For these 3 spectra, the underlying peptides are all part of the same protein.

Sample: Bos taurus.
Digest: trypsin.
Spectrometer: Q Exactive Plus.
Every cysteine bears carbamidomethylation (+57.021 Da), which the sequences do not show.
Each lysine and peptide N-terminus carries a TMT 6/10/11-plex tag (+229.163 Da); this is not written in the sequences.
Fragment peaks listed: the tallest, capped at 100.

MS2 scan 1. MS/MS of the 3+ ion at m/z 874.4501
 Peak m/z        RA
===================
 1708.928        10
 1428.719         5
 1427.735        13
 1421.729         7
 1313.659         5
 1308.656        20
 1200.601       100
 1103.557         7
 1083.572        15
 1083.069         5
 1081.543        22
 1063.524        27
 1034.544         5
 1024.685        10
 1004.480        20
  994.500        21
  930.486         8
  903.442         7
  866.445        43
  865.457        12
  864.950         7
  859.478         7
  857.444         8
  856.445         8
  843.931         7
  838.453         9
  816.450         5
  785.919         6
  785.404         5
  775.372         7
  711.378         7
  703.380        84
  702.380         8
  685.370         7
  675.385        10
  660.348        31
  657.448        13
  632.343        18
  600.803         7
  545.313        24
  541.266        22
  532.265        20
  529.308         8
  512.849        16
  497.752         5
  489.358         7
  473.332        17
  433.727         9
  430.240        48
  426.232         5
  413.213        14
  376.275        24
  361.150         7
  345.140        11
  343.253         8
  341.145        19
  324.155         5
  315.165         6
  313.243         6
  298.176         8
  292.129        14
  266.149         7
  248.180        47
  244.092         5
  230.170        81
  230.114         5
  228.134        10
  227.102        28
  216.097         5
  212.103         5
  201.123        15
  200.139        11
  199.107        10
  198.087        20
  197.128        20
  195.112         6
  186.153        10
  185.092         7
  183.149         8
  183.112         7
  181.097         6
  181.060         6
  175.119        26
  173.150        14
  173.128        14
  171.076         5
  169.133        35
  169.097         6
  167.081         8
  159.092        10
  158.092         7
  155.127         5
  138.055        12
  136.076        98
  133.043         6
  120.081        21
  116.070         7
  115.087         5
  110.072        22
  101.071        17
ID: LSDSAYQSINIPVTQDMVPSAR 99%
Fragment annotation: 175.119 = y1 | 430.240 = y4 | 529.308 = y5 | 660.348 = y6 | 775.372 = y7 | 903.442 = y8 | 1004.480 = y9 | 1103.557 = y10 | 1200.601 = y11 | 600.803 = y11^2 | 1427.735 = y13 | 343.253 = b1 | 545.313 = b3 | 632.343 = b4 | 703.380 = b5 | 866.445 = b6 | 994.500 = b7 | 1081.543 = b8 | 1308.656 = b10 | 1421.729 = b11 | 158.092 = y1-NH3 | 413.213 = y4-NH3 | 685.370 = b5-H2O | 1063.524 = b8-H2O | 675.385 = a5 | 838.453 = a6 | 167.081 = internal PS-H2O | 169.133 = internal PV-CO | 173.128 = internal SI-CO | 183.112 = internal SI-H2O | 185.092 = internal PS | 197.128 = internal PV | 198.087 = internal QS-H2O | 200.139 = internal IN-CO | 201.123 = internal SI | 212.103 = internal TQ-H2O | 216.097 = internal QS | 228.134 = internal IN | 230.114 = internal TQ | 244.092 = internal QD | 292.129 = internal YQ | 298.176 = internal PVT | 315.165 = internal SIN | 345.140 = internal TQD | 426.232 = internal PVTQ | 101.071 = Imm-Q | 136.076 = Imm-Y | 230.170 = cleaved tag

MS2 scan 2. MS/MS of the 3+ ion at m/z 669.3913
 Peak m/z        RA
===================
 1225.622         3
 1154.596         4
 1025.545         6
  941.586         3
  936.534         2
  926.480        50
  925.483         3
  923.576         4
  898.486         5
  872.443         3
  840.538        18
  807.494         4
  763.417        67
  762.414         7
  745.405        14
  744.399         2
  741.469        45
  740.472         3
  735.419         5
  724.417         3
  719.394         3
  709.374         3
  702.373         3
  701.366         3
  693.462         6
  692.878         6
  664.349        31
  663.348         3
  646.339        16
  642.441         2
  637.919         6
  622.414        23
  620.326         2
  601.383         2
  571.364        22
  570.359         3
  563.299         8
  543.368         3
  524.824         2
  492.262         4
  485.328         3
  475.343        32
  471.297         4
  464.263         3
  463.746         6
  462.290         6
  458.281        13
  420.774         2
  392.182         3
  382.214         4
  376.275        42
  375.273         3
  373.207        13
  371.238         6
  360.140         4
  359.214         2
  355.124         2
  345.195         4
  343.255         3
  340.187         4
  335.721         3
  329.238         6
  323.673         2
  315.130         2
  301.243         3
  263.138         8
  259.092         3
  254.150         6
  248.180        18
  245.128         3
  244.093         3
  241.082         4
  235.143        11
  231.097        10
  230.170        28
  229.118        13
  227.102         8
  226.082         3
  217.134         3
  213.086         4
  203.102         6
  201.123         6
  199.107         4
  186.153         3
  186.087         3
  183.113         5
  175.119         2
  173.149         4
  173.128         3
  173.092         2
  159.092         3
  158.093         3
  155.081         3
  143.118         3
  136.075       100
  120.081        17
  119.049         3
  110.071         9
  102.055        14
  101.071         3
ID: VEIVAVTEENAFVK 99%
Fragment annotation: 376.275 = y1 | 475.343 = y2 | 622.414 = y3 | 807.494 = y5 | 936.534 = y6 | 329.238 = b1 | 458.281 = b2 | 571.364 = b3 | 741.469 = b5 | 840.538 = b6 | 941.586 = b7 | 923.576 = b7-H2O | 301.243 = a1 | 543.368 = a3 | 315.130 = internal ENA | 360.140 = internal TEE | 102.055 = Imm-E | 120.081 = Imm-F | 230.170 = cleaved tag

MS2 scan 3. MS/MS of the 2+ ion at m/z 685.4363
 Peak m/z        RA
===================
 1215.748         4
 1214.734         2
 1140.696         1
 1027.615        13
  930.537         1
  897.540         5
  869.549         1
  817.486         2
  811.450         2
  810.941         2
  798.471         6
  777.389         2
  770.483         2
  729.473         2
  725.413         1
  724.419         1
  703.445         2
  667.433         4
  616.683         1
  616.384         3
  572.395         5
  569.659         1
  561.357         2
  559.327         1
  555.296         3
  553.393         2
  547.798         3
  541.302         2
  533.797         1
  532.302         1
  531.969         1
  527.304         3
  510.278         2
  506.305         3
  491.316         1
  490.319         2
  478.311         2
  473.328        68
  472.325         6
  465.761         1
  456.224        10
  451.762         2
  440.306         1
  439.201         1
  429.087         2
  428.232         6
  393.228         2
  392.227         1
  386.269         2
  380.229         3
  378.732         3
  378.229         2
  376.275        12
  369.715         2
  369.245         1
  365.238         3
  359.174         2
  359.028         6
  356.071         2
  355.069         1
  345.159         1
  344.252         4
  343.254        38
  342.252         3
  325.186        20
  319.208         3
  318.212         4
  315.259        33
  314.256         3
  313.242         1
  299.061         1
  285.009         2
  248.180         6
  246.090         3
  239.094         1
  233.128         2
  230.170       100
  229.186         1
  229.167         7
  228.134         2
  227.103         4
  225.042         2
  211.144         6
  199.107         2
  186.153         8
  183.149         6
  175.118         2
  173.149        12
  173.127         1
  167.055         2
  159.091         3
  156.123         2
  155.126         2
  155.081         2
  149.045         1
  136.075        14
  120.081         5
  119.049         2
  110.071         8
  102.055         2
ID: IPLNMVPK 99%
Fragment annotation: 376.275 = y1 | 473.328 = y2 | 572.395 = y3 | 817.486 = y5 | 1027.615 = y7 | 343.254 = b1 | 440.306 = b2 | 553.393 = b3 | 667.433 = b4 | 798.471 = b5 | 897.540 = b6 | 315.259 = a1 | 770.483 = a5 | 869.549 = a6 | 325.186 = internal PLN | 345.159 = internal NMV | 359.174 = internal LNM | 456.224 = internal PLNM | 555.296 = internal PLNMV | 230.170 = cleaved tag

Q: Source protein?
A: Complement component 5 (C5, A0A0F6QMJ3).